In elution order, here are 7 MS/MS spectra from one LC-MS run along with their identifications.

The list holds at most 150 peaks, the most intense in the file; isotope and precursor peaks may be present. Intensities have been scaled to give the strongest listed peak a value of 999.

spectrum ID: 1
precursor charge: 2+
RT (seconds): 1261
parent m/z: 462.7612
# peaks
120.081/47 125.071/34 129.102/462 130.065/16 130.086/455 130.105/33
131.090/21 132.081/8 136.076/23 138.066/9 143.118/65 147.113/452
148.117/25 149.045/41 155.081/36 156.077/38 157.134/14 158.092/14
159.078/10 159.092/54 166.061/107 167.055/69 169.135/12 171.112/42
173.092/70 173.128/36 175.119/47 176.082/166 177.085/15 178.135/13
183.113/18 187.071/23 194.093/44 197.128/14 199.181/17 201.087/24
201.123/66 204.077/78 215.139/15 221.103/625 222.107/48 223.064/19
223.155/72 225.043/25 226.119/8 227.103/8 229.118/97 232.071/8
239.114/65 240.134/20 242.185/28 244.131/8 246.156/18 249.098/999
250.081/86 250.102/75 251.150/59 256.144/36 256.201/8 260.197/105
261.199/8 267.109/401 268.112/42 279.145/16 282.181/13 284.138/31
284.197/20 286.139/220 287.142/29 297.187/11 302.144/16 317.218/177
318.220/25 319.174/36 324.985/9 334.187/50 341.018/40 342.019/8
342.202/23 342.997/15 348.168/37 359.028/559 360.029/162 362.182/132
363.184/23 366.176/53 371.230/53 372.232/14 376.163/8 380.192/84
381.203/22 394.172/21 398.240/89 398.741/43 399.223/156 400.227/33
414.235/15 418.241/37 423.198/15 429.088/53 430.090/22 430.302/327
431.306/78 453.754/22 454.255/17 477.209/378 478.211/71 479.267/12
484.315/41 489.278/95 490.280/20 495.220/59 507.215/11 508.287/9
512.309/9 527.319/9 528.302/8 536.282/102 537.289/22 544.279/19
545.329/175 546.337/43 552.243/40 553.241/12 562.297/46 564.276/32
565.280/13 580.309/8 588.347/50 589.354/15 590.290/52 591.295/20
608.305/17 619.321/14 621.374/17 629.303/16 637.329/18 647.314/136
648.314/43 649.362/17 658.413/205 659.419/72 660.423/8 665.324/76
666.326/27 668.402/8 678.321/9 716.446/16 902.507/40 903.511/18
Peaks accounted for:
129.102  y1-H2O
130.086  y1-NH3
147.113  y1
477.209  b4-H2O
430.302  y4
317.218  y3
647.314  b6-H2O
362.182  int HEL-H2O
260.197  y2
229.118  b2
380.192  int HEL
431.306  y4 isotope
665.324  b6
478.211  b4-H2O isotope
201.123  a2
495.220  b4
366.176  b3
590.290  b5-H2O
648.314  b6-H2O isotope
348.168  b3-H2O
130.105  y1-H2O isotope
242.185  y2-H2O
666.326  b6 isotope
148.117  y1 isotope
318.220  y3 isotope
363.184  int HEL-H2O isotope
453.754  precursor-H2O 2+
131.090  y1-NH3 isotope
591.295  b5-H2O isotope
284.197  int LGI
637.329  a6
608.305  b5
454.255  precursor-H2O 2+ isotope
261.199  y2 isotope
580.309  a5
Match: LDHELGIK
Confidence: strong
Precursor error: +0.2 ppm | Cleavages seen: 6 of 7 | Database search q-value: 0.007 | Stretches of unproven order: L1-D2

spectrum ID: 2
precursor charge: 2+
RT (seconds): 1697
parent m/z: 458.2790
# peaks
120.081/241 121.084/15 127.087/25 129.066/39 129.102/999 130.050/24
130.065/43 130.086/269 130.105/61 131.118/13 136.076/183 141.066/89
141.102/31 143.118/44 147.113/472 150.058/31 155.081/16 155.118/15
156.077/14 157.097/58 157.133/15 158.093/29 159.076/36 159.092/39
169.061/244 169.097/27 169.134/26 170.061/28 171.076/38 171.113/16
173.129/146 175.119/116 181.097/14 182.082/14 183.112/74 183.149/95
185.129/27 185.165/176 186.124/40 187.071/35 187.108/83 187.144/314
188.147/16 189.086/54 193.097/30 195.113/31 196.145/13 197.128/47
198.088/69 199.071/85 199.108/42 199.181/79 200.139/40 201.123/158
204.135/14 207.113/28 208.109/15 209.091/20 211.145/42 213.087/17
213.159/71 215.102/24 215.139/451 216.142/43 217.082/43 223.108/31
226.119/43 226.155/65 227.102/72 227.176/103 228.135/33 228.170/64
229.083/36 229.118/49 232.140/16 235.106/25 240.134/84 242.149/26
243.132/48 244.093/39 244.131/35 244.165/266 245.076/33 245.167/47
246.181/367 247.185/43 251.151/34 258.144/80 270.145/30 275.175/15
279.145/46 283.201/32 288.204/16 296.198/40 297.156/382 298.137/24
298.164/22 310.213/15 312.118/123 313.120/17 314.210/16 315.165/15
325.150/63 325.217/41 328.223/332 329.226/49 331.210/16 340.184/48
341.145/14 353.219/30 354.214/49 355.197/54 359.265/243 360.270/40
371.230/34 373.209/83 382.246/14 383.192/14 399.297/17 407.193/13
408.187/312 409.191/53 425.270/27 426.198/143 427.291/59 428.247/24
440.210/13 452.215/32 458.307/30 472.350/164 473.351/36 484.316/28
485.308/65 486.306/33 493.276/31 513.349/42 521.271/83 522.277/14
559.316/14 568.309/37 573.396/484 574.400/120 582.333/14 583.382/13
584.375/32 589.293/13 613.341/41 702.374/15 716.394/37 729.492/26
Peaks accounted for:
129.102  y1-H2O
573.396  y5
147.113  y1
246.181  y2
328.223  y6-NH3 2+
130.086  y1-NH3
169.061  b2-H2O
359.265  y3
472.350  y4
426.198  b5-H2O
574.400  y5 isotope
240.134  int GVT-H2O
258.144  int GVT
228.170  y2-H2O
325.150  b4-H2O
427.291  int VTLL
247.185  y2 isotope
296.198  int VTL-H2O
360.270  y3 isotope
244.093  b3
473.351  y4 isotope
159.076  a2
187.071  b2
371.230  int GVTL
729.492  y7
314.210  int VTL
315.165  int GGVT
Match: EGGVTLLVK
Confidence: very strong
Precursor error: -0.3 ppm | Cleavages seen: 7 of 8 | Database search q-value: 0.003 | Stretches of unproven order: E1-G2

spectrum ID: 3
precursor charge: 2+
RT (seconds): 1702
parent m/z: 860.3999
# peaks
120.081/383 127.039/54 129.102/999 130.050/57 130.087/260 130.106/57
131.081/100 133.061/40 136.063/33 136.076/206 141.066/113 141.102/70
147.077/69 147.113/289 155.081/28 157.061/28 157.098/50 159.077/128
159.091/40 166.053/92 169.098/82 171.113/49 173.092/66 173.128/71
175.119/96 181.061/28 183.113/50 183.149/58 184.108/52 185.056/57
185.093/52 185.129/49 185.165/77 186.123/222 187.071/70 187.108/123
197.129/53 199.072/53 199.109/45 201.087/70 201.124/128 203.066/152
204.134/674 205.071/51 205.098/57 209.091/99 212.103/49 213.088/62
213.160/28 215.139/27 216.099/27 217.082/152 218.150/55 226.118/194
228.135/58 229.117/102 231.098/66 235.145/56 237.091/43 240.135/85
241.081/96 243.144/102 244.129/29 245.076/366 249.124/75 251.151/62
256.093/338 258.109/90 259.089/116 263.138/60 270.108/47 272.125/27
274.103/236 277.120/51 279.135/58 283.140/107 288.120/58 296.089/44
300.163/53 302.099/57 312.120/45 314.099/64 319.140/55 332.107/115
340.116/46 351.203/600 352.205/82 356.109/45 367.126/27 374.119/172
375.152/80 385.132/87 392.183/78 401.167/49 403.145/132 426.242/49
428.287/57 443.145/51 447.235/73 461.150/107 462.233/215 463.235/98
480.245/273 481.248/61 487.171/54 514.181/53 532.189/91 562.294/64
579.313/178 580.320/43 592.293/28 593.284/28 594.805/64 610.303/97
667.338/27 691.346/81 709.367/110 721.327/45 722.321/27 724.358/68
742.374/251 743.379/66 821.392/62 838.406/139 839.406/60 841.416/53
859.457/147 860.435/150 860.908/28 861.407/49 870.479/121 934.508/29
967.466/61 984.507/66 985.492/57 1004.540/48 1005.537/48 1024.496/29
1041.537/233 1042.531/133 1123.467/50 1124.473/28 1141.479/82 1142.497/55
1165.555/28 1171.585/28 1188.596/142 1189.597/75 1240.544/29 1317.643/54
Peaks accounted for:
129.102  y1-H2O
204.134  y2
351.203  y3
120.081  F immonium
245.076  int DE
256.093  b3-H2O
147.113  y1
480.245  y4
130.087  y1-NH3
742.374  y6
274.103  b3
1041.537  y9
186.123  y2-H2O
462.233  y4-H2O
136.076  Y immonium
579.313  y5
374.119  int DEE
203.066  int SD
217.082  int DE-CO
1188.596  y10
1042.531  y9 isotope
403.145  b4
159.077  b2
201.124  int VE-CO
187.108  y2-NH3
870.479  y7
332.107  int SDE
141.066  b2-H2O
461.150  int SDEE
229.117  int VE
243.144  int NK
131.081  a2
463.235  y4-H2O isotope
532.189  b5
385.132  b4-H2O
352.205  y3 isotope
1141.479  b10
375.152  a4
392.183  int YVE
249.124  int EF-CO
1189.597  y10 isotope
447.235  int FGNK
984.507  y8
743.379  y6 isotope
594.805  y10 2+
314.099  int SDE-H2O
481.248  y4 isotope
263.138  int YV
130.106  y1-H2O isotope
185.056  int SD-H2O
205.098  int FG
235.145  int YV-CO
319.140  int FGN
1317.643  y11
514.181  b5-H2O
277.120  int EF
1123.467  b10-H2O
356.109  int DEE-H2O
580.320  y5 isotope
1240.544  b11
1124.473  b10-H2O isotope
1171.585  y10-NH3
Match: ASDEEFGNKYVEFGK
Confidence: very strong
Precursor error: +3.8 ppm | Cleavages seen: 13 of 14 | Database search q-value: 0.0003 | Stretches of unproven order: A1-S2

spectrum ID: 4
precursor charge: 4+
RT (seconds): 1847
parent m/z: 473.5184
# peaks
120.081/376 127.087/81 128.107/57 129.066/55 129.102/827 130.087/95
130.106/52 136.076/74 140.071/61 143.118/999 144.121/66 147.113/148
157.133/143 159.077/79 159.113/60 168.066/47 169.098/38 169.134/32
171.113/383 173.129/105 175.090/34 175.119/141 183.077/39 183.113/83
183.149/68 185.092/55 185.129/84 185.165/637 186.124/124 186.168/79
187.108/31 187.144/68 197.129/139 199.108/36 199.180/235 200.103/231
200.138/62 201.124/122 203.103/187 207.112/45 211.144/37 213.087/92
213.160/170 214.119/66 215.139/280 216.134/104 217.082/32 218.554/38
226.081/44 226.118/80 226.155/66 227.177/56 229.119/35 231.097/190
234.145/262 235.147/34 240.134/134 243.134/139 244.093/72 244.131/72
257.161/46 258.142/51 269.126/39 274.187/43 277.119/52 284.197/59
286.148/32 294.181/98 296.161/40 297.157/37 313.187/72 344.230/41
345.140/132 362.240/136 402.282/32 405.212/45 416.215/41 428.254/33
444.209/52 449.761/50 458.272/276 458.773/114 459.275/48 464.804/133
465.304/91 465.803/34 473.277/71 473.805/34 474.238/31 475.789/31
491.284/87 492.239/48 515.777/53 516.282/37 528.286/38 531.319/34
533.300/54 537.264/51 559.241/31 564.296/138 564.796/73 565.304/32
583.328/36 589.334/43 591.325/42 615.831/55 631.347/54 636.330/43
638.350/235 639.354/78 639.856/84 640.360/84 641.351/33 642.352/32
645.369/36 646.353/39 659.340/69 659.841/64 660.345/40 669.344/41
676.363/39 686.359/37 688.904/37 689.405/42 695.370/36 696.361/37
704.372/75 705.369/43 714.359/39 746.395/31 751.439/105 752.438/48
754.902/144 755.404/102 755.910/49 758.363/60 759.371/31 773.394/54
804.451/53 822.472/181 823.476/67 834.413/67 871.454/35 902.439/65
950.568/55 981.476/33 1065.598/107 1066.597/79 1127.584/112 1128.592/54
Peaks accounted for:
143.118  a2
129.102  y1-H2O
171.113  b2
120.081  F immonium
234.145  y2
638.350  y5
822.472  y7
147.113  y1
754.902  y13 2+
362.240  y3
345.140  int TEN
1065.598  y9
751.439  y6
216.134  y2-H2O
755.404  y13 2+ isotope
130.087  y1-NH3
491.284  y4
640.360  y11 2+ isotope
639.856  y11 2+
1066.597  y9 isotope
639.354  y5 isotope
704.372  y12 2+
823.476  y7 isotope
144.121  a2 isotope
284.197  b3
950.568  y8
631.347  y11-NH3 2+
533.300  y9 2+
444.209  int VTEN
130.106  y1-H2O isotope
755.910  y13 2+ 2nd isotope
752.438  y6 isotope
405.212  int FEK
344.230  y3-H2O
695.370  y12-H2O 2+
235.147  y2 isotope
475.789  y8 2+
746.395  y13-NH3 2+
Match: AVLVTENVDKAIFEKSK
Confidence: very strong
Precursor error: -0.9 ppm | Cleavages seen: 14 of 16 | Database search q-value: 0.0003 | Stretches of unproven order: A1-V2, N7-V8
Probable co-eluting peptide: LLEIAQVPKEHVNEFK/4 at m/z 474.27, with b2 227.177, y2 294.181, y4 537.264, y6 773.394, y7 902.439, y9 1127.584

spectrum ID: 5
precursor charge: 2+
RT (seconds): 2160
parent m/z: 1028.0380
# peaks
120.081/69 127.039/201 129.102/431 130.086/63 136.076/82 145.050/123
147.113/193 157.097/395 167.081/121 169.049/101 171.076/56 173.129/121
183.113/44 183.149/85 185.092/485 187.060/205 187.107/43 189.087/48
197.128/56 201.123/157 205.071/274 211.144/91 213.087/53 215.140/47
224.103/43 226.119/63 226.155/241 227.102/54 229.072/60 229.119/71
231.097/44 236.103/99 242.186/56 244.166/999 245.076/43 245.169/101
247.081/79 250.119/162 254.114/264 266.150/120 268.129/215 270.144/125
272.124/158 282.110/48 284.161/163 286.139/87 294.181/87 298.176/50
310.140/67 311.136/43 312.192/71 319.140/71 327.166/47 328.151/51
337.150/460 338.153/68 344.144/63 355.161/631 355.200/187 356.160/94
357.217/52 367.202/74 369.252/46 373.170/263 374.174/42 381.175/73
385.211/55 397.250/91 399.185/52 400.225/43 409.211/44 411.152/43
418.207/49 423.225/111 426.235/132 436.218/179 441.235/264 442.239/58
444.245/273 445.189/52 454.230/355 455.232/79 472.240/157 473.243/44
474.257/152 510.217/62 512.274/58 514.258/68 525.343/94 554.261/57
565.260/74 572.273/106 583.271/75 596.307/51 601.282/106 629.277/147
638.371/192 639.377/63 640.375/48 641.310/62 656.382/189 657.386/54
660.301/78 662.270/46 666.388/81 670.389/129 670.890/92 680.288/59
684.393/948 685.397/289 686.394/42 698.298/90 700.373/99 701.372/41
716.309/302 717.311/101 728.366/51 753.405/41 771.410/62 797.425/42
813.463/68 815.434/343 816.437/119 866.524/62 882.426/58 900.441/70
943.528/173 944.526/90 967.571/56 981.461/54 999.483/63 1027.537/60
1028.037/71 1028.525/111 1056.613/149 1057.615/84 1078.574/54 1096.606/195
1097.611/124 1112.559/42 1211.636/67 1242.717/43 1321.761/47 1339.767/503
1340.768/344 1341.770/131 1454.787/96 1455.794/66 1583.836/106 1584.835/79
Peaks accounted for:
244.166  y2
684.393  y6
355.161  b4-H2O
1339.767  y12
185.092  b2
129.102  y1-H2O
157.097  a2
454.230  b5-H2O
1340.768  y12 isotope
815.434  y7
716.309  b7
685.397  y6 isotope
444.245  a5
254.114  b3-H2O
441.235  int PLTE
373.170  b4
226.155  y2-H2O
268.129  int PST-H2O
147.113  y1
656.382  int PSVLKM
355.200  y3-H2O
943.528  y8
284.161  int PSV
272.124  b3
472.240  b5
201.123  int TV
474.257  y4
1056.613  y9
629.277  int PSTVED
1341.770  y12 2nd isotope
670.389  y12 2+
167.081  b2-H2O
173.129  int TV-CO
266.150  int PSV-H2O
816.437  y7 isotope
1583.836  y14
601.282  b6
245.169  y2 isotope
717.311  b7 isotope
1454.787  y13
525.343  int PSVLK
670.890  y12 2+ isotope
211.144  int PL
698.298  b7-H2O
944.526  y8 isotope
286.139  int PST
294.181  int PLT-H2O
183.149  int PL-CO
1057.615  y9 isotope
666.388  y6-H2O
1584.835  y14 isotope
455.232  b5-H2O isotope
583.271  b6-H2O
1028.037  precursor 2+
229.119  int VE
312.192  int PLT
310.140  int TEP-H2O
1455.794  y13 isotope
344.144  int VED
130.086  y1-NH3
442.239  int PLTE isotope
242.186  int LK
197.128  int LT-H2O
171.076  int ST-H2O
385.211  int PSTV
657.386  int PSVLKM isotope
227.102  int EP
981.461  b10-H2O
213.087  int DP
399.185  int DPSV
328.151  int TEP
189.087  int ST
1321.761  y12-H2O
215.140  int LT
231.097  int TE
473.243  b5 isotope
183.113  int TV-H2O
1242.717  y11
245.076  int ED
187.107  int SV
797.425  y7-H2O
374.174  b4 isotope
686.394  y6 2nd isotope
Match: SPSTVEDPSVLKMPLTEPK
Confidence: very strong
Precursor error: +0.4 ppm | Cleavages seen: 14 of 18 | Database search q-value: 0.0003 | Stretches of unproven order: S1-P2, S9-V10, P14-L15, T16-E17

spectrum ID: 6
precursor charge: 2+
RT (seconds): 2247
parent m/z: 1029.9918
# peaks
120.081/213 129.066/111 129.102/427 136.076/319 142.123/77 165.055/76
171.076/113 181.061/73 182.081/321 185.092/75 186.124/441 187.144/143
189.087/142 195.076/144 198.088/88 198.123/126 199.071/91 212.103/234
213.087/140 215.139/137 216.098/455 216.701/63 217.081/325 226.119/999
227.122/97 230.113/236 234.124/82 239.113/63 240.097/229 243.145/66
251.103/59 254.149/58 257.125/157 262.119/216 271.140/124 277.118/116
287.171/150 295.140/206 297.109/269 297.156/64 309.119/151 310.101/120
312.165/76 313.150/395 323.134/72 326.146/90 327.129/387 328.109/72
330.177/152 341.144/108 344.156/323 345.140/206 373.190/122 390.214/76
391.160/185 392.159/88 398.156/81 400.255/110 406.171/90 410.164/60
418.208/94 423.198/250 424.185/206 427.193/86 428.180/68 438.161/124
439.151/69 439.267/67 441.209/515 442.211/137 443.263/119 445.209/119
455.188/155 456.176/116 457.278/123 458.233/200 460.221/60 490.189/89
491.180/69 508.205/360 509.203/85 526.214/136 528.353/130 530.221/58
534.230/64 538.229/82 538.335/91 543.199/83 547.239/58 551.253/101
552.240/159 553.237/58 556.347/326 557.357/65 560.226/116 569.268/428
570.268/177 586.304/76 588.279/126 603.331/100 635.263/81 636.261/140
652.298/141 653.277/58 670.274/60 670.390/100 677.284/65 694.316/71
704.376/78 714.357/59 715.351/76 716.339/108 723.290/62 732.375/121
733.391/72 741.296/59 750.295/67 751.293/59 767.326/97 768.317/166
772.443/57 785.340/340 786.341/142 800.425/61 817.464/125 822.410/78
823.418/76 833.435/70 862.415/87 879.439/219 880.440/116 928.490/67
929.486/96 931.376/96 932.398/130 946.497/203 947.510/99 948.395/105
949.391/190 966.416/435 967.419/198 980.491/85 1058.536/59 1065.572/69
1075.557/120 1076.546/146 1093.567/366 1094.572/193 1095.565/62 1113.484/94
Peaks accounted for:
441.209  int PQSQ
966.416  y8
569.268  int PQSQQ
313.150  int PQS
327.129  int QTD-H2O
1093.567  b10
508.205  y4-H2O
556.347  b6
344.156  int QSQ
182.081  y1
136.076  Y immonium
297.109  y2
120.081  F immonium
295.140  int PQS-H2O
345.140  int QTD
424.185  int FEF
946.497  b9
967.419  y8 isotope
1094.572  b10 isotope
949.391  y8-NH3
391.160  int NFE
570.268  int PQSQQ isotope
287.171  int TGK
1076.546  b10-NH3
187.144  a2
636.261  y5-H2O
215.139  b2
442.211  int PQSQ isotope
526.214  y4
528.353  a6
817.464  b8
271.140  int GVN
457.278  b5
373.190  int FPQ
1075.557  b10-H2O
400.255  b4
948.395  y8-H2O
670.390  b7
418.208  int GVNF
1113.484  y9
538.335  b6-H2O
326.146  int QSQ-H2O
538.229  int NFEF
398.156  y3
822.410  b15-H2O 2+
1065.572  a10
928.490  b9-H2O
439.267  b5-H2O
243.145  int GKG
723.290  y6-H2O
800.425  b8-NH3
460.221  int FPQS
741.296  y6
254.149  b3-H2O
Match: LTGKGVNFEFPQSQQTDY
Confidence: very strong
Precursor error: -0.2 ppm | Cleavages seen: 13 of 17 | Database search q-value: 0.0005 | Stretches of unproven order: L1-T2, G3-K4, P11-Q12, S13-Q14

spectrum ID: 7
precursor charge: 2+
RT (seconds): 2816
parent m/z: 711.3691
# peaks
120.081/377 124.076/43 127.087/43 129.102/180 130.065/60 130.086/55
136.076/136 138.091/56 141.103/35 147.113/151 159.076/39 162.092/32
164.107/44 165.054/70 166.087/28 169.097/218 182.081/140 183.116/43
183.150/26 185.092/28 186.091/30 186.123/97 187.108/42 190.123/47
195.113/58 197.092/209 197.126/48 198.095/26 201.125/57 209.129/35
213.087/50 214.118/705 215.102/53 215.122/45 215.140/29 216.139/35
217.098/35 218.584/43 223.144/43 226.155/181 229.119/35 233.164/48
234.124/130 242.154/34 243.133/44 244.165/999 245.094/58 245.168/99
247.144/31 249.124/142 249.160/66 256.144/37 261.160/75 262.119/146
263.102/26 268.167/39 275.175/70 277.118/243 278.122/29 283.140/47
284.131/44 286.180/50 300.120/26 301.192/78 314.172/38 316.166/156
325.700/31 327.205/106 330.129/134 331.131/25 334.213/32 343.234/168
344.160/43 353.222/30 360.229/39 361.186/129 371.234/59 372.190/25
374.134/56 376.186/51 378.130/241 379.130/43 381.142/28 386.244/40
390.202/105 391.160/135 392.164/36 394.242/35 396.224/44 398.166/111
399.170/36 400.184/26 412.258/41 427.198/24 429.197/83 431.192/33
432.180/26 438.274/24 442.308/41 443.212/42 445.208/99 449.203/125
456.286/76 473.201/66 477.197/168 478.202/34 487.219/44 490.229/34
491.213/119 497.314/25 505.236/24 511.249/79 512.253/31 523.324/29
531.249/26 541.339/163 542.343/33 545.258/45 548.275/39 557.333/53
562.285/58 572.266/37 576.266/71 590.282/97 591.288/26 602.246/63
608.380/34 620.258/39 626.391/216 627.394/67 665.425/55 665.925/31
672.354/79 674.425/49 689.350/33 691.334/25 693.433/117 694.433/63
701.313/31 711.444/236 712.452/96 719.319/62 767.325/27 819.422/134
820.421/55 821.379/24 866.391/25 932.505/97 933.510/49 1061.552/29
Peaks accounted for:
244.165  y2
214.118  b2
120.081  F immonium
378.130  int FDD
197.092  b2-NH3
226.155  y2-H2O
129.102  y1-H2O
343.234  y3
477.197  int FDDV
147.113  y1
391.160  int NFE
330.129  int DDV
819.422  y7
361.186  b3
491.213  int LFDD
390.202  int FEL
245.168  y2 isotope
186.123  a2
932.505  y8
429.197  int DDVV
672.354  y6
473.201  b4-NH3
130.086  y1-NH3
820.421  y7 isotope
557.333  y5
376.186  int LFD
933.510  y8 isotope
215.122  b2 isotope
379.130  int FDD isotope
344.160  b3-NH3
442.308  y4
314.172  int DVV
392.164  int NFE isotope
490.229  b4
478.202  int FDDV isotope
1061.552  y9
198.095  b2-NH3 isotope
331.131  int DDV isotope
372.190  int FEL-H2O
Match: VNFELFDDVVPK
Confidence: very strong
Precursor error: -0.1 ppm | Cleavages seen: 10 of 11 | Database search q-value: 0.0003 | Stretches of unproven order: V1-N2

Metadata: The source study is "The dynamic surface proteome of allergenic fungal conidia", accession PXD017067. Proteins were cut into peptides with trypsin. Acquired on Q Exactive.